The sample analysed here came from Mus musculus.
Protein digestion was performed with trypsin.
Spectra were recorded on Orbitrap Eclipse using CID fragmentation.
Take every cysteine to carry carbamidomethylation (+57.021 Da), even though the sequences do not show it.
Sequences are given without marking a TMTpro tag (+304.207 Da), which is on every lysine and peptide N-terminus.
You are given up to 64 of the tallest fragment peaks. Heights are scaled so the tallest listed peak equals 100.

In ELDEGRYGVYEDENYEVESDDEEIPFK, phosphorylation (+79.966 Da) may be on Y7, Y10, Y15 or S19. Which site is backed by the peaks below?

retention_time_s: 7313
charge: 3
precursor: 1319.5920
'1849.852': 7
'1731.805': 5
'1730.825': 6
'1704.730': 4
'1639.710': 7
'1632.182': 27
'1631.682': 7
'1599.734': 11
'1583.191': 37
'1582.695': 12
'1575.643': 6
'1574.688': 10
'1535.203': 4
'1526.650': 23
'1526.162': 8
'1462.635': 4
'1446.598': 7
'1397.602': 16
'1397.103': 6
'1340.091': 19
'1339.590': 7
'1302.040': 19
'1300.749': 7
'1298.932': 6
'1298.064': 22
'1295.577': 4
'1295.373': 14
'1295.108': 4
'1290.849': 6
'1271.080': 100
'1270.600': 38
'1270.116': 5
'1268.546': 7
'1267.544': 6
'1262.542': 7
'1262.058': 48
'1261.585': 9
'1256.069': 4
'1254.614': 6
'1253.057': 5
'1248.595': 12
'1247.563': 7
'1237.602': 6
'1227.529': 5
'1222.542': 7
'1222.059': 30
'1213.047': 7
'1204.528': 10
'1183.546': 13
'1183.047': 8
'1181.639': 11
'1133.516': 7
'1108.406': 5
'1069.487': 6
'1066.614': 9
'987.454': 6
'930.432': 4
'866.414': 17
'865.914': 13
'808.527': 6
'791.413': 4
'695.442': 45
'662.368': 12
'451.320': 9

ELDEGRYGVYEDENYEVES(ph)DDEEIPFK, with S19 as the site. With the modification on S19 there is a fit to b16++ at 1133.516, b17++ at 1183.047 and b18++ at 1247.563; with it on Y15 there is not. Modification at S19 explains b12++ at 865.914, b17++ at 1183.047 and b18++ at 1247.563; modification at Y10 does not. A fit to b12++ at 865.914, b16++ at 1133.516 and b17++ at 1183.047 is obtained with S19 and not with Y7.

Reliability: 99%
Assignments: y1 (451.32), b3 (662.37), y3 (695.44), b4 (791.41), y4 (808.53), b12++ (865.91), b12++ isotope (866.41), b13++ (930.43), b14++ (987.45), y6 (1066.61), b16++ (1133.52), y7 (1181.64), b17++ (1183.05), b17++ isotope (1183.55), b18++ (1247.56), b20-H3PO4++ (1339.59), b20-H3PO4++ isotope (1340.09), b21-H3PO4++ (1397.10), b21-H3PO4++ isotope (1397.60), b23-H3PO4++ (1526.16), y10-H2O (1574.69), b24-H3PO4++ (1582.70), b24-H3PO4++ isotope (1583.19), b24++ (1631.68), y24-NH3++ (1639.71), b12 (1730.83)